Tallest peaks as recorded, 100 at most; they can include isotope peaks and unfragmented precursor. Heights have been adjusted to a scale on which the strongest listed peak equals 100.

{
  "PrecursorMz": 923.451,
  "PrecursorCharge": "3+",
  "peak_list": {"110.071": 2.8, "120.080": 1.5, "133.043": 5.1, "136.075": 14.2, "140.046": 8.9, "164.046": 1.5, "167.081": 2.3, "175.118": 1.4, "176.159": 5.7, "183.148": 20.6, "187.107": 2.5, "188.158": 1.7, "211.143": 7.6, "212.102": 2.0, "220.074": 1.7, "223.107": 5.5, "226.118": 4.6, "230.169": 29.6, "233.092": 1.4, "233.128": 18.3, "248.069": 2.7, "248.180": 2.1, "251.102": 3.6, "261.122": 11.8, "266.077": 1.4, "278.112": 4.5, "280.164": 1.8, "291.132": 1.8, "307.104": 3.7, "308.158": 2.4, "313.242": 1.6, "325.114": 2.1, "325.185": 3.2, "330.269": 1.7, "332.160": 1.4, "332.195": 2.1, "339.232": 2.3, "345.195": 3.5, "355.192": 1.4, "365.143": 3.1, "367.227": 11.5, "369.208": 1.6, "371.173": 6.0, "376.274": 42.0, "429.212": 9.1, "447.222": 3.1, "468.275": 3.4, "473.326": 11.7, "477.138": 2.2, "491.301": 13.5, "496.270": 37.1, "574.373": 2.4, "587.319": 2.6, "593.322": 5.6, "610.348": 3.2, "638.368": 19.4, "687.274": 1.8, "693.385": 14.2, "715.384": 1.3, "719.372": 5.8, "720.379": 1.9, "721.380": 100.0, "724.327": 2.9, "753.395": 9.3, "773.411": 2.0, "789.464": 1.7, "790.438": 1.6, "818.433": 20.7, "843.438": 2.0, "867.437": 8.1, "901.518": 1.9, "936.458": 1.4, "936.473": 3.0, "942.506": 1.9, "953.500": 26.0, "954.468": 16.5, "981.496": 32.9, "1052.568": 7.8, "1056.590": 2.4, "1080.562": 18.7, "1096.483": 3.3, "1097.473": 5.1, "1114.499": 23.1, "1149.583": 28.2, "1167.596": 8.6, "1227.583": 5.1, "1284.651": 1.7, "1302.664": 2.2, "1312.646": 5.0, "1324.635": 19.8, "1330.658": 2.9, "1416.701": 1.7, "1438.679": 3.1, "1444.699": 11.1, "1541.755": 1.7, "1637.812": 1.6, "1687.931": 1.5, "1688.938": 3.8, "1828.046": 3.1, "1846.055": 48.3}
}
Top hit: [TMT6plex]-HEPQPYVSYNPIC[Carbamidomethyl]SNDFDK[TMT6plex]
Assignment confidence: confident
Bond coverage: 18 of 18 | From protein: START domain-containing protein (NEMVEDRAFT_v1g240754, A7RUB3) | Position in protein: 23-41 | Taxon: Nematostella vectensis | Neutral mass: 2767.331 Da
Peak identities:
376.274	y1
491.301	y2
638.368	y3
753.395	y4
867.437	y5
954.468	y6
1114.499	y7
1227.583	y8
1324.635	y9
1438.679	y10
367.227	b1
496.270	b2
593.322	b3
721.380	b4
818.433	b5
981.496	b6
1080.562	b7
1167.596	b8
1330.658	b9
1444.699	b10
1541.755	b11
936.458	y6-H2O
1096.483	y7-H2O
1097.473	y7-NH3
1149.583	b8-H2O
1312.646	b9-H2O
1637.812	b12-NH3
339.232	a1
468.275	a2
693.385	a4
790.438	a5
953.500	a6
1052.568	a7
1302.664	a9
1416.701	a10
183.148	int. PI-CO
187.107	int. VS
211.143	int. PI
212.102	int. NP
220.074	int. C[Carbamidomethyl]S-CO
223.107	int. SY-CO
226.118	int. PQ
233.092	int. SY-H2O
233.128	int. PY-CO
248.069	int. C[Carbamidomethyl]S
251.102	int. SY
261.122	int. PY
278.112	int. YN
325.185	int. NPI
365.143	int. SYN
371.173	int. PIC[Carbamidomethyl]
447.222	int. PYVS
477.138	int. C[Carbamidomethyl]SND
687.274	int. PIC[Carbamidomethyl]SND
724.327	int. PYVSYN
110.071	H immonium
120.080	F immonium
133.043	C(cam) immonium
136.075	Y immonium
230.169	tag ion

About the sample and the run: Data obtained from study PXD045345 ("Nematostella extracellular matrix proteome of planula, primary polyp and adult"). Sample: Nematostella vectensis. Sample details: material: decellularized mesoglea (extracellular matrix). The enzyme used for digestion was trypsin. The instrument was Q Exactive.